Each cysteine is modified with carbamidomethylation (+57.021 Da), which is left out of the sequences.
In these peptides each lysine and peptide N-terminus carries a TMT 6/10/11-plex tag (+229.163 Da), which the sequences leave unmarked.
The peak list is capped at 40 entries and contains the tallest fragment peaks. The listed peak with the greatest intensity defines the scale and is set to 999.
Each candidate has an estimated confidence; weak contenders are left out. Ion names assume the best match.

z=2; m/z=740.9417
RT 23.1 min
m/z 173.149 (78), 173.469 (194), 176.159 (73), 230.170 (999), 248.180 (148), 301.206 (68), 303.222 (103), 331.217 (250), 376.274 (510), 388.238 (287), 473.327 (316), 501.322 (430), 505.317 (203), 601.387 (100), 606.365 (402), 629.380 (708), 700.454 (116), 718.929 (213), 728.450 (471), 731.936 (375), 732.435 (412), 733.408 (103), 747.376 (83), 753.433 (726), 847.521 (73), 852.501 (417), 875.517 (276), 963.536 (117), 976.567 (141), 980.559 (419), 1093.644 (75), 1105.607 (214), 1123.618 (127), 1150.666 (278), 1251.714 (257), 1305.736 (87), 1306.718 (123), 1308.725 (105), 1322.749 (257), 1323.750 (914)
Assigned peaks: 376.27 y1 +K, 505.32 y2 +E, 606.37 y3 +T, 753.43 y4 +F, 852.50 y5 +V, 980.56 y6 +Q, 1093.64 y7 +I, 1150.67 y8 +G, 331.22 b1 +T, 388.24 b2 +G, 501.32 b3 +I, 629.38 b4 +Q, 728.45 b5 +V, 875.52 b6 +F, 976.57 b7 +T, 1105.61 b8 +E, 963.54 y6-NH3, 303.22 a1, 473.33 a3, 601.39 a4, 700.45 a5, 847.52 a6, 731.94 precursor-H2O(2+), 230.17 intact tag, 732.44 precursor-H2O(2+) M+1
Candidate: TGIQVFTEK
Certainty: 99%
Molecular formula: C62[13C]8H115N13[15N]2O19 | Theoretical neutral mass: 1479.8703 Da | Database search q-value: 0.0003 | Protein match: Thiosulfate sulfurtransferase-like protein (CTHT_0048050, G0SAW7) | Protein's organism: Chaetomium thermophilum | Neutral mass: 1479.869 Da | Residues the ladder does not order: none

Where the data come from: The analysed material came from Thermochaetoides thermophila. Sample conditions: strain: CGMCC 3.17990; material: mycelium; medium: CCM medium; time: 3 days growth; temperature: 30, 50 and 55 °C mixed in one TMT set; fraction: 12. Digestion was done with trypsin. Recorded with HCD fragmentation (instrument: Q Exactive Plus).